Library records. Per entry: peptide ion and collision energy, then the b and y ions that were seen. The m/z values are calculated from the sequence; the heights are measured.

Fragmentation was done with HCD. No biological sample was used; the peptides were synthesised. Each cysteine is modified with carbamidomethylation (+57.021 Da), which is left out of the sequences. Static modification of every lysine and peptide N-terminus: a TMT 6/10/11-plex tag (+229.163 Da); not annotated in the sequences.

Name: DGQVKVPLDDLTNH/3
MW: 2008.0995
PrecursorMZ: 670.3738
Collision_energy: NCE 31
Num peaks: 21
156.077 999 y1
270.120 190 y2
345.197 120 b1
371.167 80 y3
484.251 80 y4
493.805 160 b5²⁺
530.277 30 b3
543.340 559 b6²⁺
591.866 10 b7²⁺
599.278 50 y5
629.346 30 b4
648.408 90 b8²⁺
705.922 270 b9²⁺
763.435 519 b10²⁺
819.977 170 b11²⁺
832.962 20 y13²⁺
870.501 180 b12²⁺
924.442 50 y8
927.522 340 b13²⁺
986.604 10 b5
1085.672 30 b6

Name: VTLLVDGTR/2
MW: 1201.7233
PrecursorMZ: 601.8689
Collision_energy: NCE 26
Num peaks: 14
175.119 100 y1
329.239 150 b1
333.188 999 y3
430.286 40 b2
543.370 70 b3
547.283 20 y5
656.454 120 b4
660.367 30 y6
755.523 90 b5
773.452 40 y7
870.550 729 b6
874.499 160 y8
927.571 20 b7
1028.619 40 b8

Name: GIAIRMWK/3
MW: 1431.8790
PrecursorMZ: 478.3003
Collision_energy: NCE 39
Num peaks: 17
281.681 20 y2²⁺
287.192 110 b1
347.201 20 y3²⁺
370.753 410 b5²⁺
376.276 699 y1
400.276 330 b2
425.252 40 y4²⁺
436.273 60 b6²⁺
471.313 999 b3
481.794 40 y5²⁺
517.313 100 y6²⁺
529.313 60 b7²⁺
562.355 619 y2
573.855 50 y7²⁺
584.397 240 b4
693.396 400 y3
849.497 20 y4

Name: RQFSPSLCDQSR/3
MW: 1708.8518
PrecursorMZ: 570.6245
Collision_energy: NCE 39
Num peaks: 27
175.119 440 y1
193.639 85 b1²⁺
257.669 152 b2²⁺
262.151 102 y2
331.203 102 b3²⁺
333.137 34 y5²⁺
374.719 305 b4²⁺
386.271 135 b1
390.210 999 y3
423.245 68 b5²⁺
466.761 491 b6²⁺
481.722 135 y8²⁺
505.237 220 y4
523.303 254 b7²⁺
603.319 102 b8²⁺
660.832 796 b9²⁺
665.267 525 y5
724.861 85 b10²⁺
748.430 68 b4
768.377 68 b11²⁺
778.351 372 y6
865.383 305 y7
932.515 68 b6
962.436 322 y8
1045.599 17 b7
1049.468 51 y9
1196.536 34 y10

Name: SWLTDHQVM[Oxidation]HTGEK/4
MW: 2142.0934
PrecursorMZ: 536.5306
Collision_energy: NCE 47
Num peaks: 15
317.202 679 b1
376.276 999 y1
400.727 60 y5²⁺
485.253 420 b6²⁺
503.282 839 b2
505.318 290 y2
549.282 390 b7²⁺
562.340 959 y3
598.817 70 b8²⁺
616.366 320 b3
663.387 420 y4
717.413 110 b4
800.446 70 y5
832.440 719 b5
969.499 70 b6

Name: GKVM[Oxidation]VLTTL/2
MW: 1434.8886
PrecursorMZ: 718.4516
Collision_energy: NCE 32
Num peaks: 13
132.102 10 y1
233.150 140 y2
334.197 50 y3
445.780 180 b4²⁺
495.315 430 b5²⁺
551.857 979 b6²⁺
602.380 999 b7²⁺
652.904 509 b8²⁺
743.518 40 b3
890.553 30 b4
989.622 40 b5
1102.706 50 b6
1203.754 20 b7

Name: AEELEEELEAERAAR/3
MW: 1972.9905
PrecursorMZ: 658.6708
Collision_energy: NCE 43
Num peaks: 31
175.119 559 y1
237.151 160 y4²⁺
246.156 90 y2
301.207 220 b1
301.672 20 y5²⁺
317.193 270 y3
337.191 260 y6²⁺
401.712 40 y7²⁺
430.250 430 b2
458.254 200 y8²⁺
473.294 50 y4
522.775 80 y9²⁺
559.292 999 b3
587.297 90 y10²⁺
602.337 10 y5
651.818 20 y11²⁺
672.377 460 b4
673.374 160 y6
708.360 50 y12²⁺
772.881 30 y13²⁺
801.419 400 b5
802.417 150 y7
829.410 30 b12²⁺
837.402 20 y14²⁺
900.447 40 b14²⁺
915.501 20 y8
930.462 230 b6
1044.543 10 y9
1059.504 120 b7
1172.588 20 b8
1173.586 10 y10

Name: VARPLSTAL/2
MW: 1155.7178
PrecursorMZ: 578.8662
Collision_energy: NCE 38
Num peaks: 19
132.102 575 y1
203.139 799 y2
304.187 75 y3
327.218 125 b4²⁺
329.239 724 b1
383.760 200 b5²⁺
391.219 75 y4
400.276 375 b2
427.276 300 b6²⁺
477.800 874 b7²⁺
513.319 999 b8²⁺
556.377 325 b3
601.356 300 y6
757.457 75 y7
766.514 50 b5
828.494 524 y8
853.546 75 b6
954.593 125 b7
1025.630 75 b8

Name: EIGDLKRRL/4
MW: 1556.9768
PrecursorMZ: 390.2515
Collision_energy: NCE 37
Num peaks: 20
132.102 60 y1
222.656 110 y3²⁺
267.859 869 y4³⁺
288.203 70 y2
305.554 999 y5³⁺
343.896 40 y6³⁺
359.213 839 b1
362.903 120 y7³⁺
400.598 160 y8³⁺
401.285 100 y4²⁺
424.268 40 b7³⁺
444.304 80 y3
457.827 50 y5²⁺
472.297 160 b2
476.301 50 b8³⁺
529.318 160 b3
543.851 170 y7²⁺
557.847 40 b6²⁺
600.393 70 y8²⁺
644.345 659 b4

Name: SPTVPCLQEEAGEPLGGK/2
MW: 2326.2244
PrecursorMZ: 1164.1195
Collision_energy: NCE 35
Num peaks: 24
317.202 559 b1
376.276 300 y1
433.297 120 y2
490.319 270 y3
515.303 490 b3
603.403 50 y4
614.371 699 b4
700.456 999 y5
829.498 90 y6
857.438 60 y14²⁺
871.455 130 b6
886.520 260 y7
957.557 210 y8
984.539 40 b7
1006.022 30 y17²⁺
1086.599 150 y9
1112.597 70 b8
1215.642 170 y10
1241.640 50 b9
1343.700 130 y11
1370.682 60 b10
1456.785 40 y12
1627.783 110 b13
1713.868 430 y14

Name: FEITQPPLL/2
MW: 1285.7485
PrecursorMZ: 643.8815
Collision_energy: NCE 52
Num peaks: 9
132.102 10 y1
245.186 100 y2
342.239 110 y3
377.239 320 b1
439.292 80 y4
506.281 999 b2
619.365 220 b3
720.413 70 b4
848.472 30 b5